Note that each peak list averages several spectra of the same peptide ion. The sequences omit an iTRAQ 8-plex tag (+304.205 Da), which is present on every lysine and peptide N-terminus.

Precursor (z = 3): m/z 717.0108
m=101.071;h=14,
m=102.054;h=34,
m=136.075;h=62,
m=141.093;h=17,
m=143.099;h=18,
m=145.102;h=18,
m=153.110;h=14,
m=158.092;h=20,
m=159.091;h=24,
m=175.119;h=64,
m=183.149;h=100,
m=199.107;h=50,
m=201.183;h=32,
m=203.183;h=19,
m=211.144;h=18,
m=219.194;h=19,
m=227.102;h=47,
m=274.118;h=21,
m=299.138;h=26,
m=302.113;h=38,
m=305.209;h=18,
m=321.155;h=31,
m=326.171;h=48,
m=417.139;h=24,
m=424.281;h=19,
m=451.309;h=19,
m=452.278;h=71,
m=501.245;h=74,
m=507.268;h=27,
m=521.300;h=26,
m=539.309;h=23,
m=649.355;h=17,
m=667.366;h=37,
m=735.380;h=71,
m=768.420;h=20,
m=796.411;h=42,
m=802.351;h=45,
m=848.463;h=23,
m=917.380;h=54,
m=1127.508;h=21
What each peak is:
175.119,y1
501.245,y3
802.351,y5
917.380,y6
1127.508,y8
452.278,b1
539.309,b2
667.366,b3
796.411,b4
158.092,y1-NH3
321.155,y2-NH3
521.300,b2-H2O
649.355,b3-H2O
424.281,a1
768.420,a4
183.149,internal-PI-CO
199.107,internal-EP-CO
211.144,internal-PI
227.102,internal-EP
274.118,internal-DW-CO
302.113,internal-DW
326.171,internal-PID
417.139,internal-DWD
101.071,Imm-Q
102.054,Imm-E
136.075,Imm-Y
159.091,Imm-W
305.209,tag ion
Assignment: FSQEPEPIDWDYYR - very strong, 99%
Molecular formula: C93[13C]7H137N22[15N]O30
Backbone bonds with an ion: 9 of 13
Protein's organism: Arabidopsis thaliana

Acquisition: The sample is from Arabidopsis thaliana. Fragmented using HCD.